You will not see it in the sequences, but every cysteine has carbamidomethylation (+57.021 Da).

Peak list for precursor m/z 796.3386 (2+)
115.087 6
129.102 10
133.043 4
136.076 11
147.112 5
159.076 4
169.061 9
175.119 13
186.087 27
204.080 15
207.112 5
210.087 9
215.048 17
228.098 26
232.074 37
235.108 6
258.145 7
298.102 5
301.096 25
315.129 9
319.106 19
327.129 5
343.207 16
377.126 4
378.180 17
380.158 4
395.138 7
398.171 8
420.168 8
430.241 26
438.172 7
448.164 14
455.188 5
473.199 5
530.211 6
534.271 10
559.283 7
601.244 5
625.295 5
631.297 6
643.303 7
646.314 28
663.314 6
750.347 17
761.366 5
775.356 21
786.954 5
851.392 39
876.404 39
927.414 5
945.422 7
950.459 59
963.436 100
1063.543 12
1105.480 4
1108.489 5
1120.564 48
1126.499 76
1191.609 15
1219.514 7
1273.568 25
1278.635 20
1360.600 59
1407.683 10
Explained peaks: 175.119 (y1), 343.207 (y3), 430.241 (y4), 559.283 (y5), 646.314 (y6), 775.356 (y7), 876.404 (y8), 963.436 (y9), 1126.499 (y10), 1273.568 (y11), 1360.600 (y12), 232.074 (b2), 319.106 (b3), 945.422 (y9-18), 1108.489 (y10-18), 301.096 (b3-18), 448.164 (b4-18), 204.080 (a2), 207.112 (int SF-28), 235.108 (int SF), 377.126 (int CSF-18), 380.158 (int SFY-18), 395.138 (int CSF), 398.171 (int SFY), 133.043 (immonium C(cam)), 136.076 (immonium Y)
Leading candidate: ACSFYSTESESPAR (99%)
Error: +0.4 ppm
Share of listed intensity explained: 55%
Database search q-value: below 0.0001
Order not fixed by the main ion series: A1-C2, P12-A13

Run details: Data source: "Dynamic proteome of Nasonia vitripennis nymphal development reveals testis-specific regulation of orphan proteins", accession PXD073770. Species sampled: Nasonia vitripennis. Proteins were cut into peptides with trypsin. Data were collected on Q Exactive HF.